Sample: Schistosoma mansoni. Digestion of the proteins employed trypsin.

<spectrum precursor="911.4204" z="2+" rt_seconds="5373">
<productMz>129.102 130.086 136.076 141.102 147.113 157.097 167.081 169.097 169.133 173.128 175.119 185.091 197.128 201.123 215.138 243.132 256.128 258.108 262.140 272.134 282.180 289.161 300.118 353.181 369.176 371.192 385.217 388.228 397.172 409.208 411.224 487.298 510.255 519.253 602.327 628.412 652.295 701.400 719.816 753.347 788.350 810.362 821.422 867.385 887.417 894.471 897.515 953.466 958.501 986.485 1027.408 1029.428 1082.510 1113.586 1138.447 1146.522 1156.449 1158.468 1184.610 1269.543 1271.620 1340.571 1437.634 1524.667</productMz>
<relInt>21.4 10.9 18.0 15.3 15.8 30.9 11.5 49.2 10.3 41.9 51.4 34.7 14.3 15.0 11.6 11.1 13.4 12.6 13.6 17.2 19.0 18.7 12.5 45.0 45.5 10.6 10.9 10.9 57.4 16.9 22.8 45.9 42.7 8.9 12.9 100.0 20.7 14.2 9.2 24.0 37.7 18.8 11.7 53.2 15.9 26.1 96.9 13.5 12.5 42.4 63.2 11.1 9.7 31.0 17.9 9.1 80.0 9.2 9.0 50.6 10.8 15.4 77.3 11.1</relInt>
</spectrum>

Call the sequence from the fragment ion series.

Precursor m/z 911.4204, charge 2+, neutral mass 1820.826 Da.

Here is the y series, read from the C-terminus and starting from water plus a proton (19.018):
y1 147.113: +128.095 = K
y2 262.140: +115.027 = D
y3 409.208: +147.068 = F
y5 652.295: +243.087 = possibly D + Q, or E + N, or G + W (order not shown)
y6 753.347: +101.052 = T
y7 810.362: +57.015 = G
y8 867.385: +57.023 = G
y9 1027.408: +160.023 = C(+57.02)
y10 1156.449: +129.041 = E
y11 1269.543: +113.094 = L/I
y12 1340.571: +71.028 = A
y13 1437.634: +97.063 = P
y14 1524.667: +87.033 = S
From the last y ion to the whole peptide (MH+): 297.17 = a gap of unknown composition

Result: [297.17 Da]SPALEC(cam)GGT[243.087 Da]FDK, incomplete where a mass is shown. L is written for L/I.

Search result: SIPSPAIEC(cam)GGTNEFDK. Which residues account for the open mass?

The gap of 297.17 is SIP, calculated 297.169.
The gap of 243.087 is NE, calculated 243.086.
Total: 1820.825 Da calculated, 1820.826 Da from the precursor.

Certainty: near certain
Peak annotations:
129.102	y1-18
130.086	y1-17
147.113	y1
173.128	a2
201.123	b2
256.128	SPA internal
262.140	y2
282.180	PAI internal
353.181	PSPA internal
409.208	y3
411.224	PAIE internal
652.295	y5
753.347	y6
810.362	y7
867.385	y8
1027.408	y9
1138.447	y10-18
1156.449	y10
1269.543	y11
1340.571	y12
1437.634	y13
1524.667	y14